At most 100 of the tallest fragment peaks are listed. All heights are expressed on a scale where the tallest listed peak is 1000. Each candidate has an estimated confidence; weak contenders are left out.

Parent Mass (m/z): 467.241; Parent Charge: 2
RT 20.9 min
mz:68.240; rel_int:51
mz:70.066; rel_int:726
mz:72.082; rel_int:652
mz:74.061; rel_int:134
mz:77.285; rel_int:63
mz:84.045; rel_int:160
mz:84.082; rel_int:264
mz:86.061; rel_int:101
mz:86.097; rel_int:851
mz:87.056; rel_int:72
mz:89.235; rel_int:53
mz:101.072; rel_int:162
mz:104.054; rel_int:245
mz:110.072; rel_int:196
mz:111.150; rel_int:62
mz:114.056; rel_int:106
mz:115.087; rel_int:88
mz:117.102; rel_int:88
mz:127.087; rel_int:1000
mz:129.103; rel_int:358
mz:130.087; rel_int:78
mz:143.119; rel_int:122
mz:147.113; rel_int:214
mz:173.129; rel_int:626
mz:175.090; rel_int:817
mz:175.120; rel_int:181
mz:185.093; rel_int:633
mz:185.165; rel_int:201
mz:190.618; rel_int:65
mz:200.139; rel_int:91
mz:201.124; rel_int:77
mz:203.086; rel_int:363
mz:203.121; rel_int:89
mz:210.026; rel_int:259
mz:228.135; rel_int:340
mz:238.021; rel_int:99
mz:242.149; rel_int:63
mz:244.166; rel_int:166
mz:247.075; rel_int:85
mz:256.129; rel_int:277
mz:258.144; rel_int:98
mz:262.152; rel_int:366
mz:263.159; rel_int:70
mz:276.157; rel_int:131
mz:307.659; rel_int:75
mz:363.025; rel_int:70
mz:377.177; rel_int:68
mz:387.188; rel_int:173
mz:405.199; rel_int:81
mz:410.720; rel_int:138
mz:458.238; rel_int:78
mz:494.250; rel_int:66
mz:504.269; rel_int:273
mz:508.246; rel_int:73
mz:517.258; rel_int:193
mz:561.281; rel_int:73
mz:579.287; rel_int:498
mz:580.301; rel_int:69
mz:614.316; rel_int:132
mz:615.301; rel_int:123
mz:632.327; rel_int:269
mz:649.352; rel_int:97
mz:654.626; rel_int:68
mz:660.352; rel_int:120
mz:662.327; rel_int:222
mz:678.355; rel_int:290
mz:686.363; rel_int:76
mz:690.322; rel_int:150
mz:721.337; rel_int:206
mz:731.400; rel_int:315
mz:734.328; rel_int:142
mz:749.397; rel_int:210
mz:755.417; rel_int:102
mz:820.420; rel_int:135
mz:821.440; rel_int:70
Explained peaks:
- 147.113: y1 +K
- 276.157: y2 +E
- 405.199: y3 +E
- 504.269: y4 +V
- 632.327: y5 +Q
- 731.400: y6 +V
- 203.086: b2 +AM
- 129.103: y1-18
- 130.087: y1-17
- 258.144: y2-18
- 387.188: y3-18
- 614.316: y5-18
- 615.301: y5-17
- 307.659: y5-18^2
- 175.090: a2
- 458.238: prec-18^2
- 72.082: immonium V
- 84.045: immonium E-18
- 84.082: immonium K-17
- 101.072: immonium Q
- 104.054: immonium M
ID: AMVQVEEK, 99%
Modified residues: none
Elemental formula: C39H68N10O14S
Calculated monoisotopic mass: 932.4637 Da
Intensity explained: 32%
Bond coverage: 6 of 7
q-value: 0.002
Source protein: Coatomer subunit beta (FUG_LOCUS55398, A0A2H3FZX8)
Location: 655-662

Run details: The sample was obtained from Fusarium graminearum. The sample: extract: stress granule-enriched fraction. The digest was prepared with trypsin. Instrument = Q Exactive.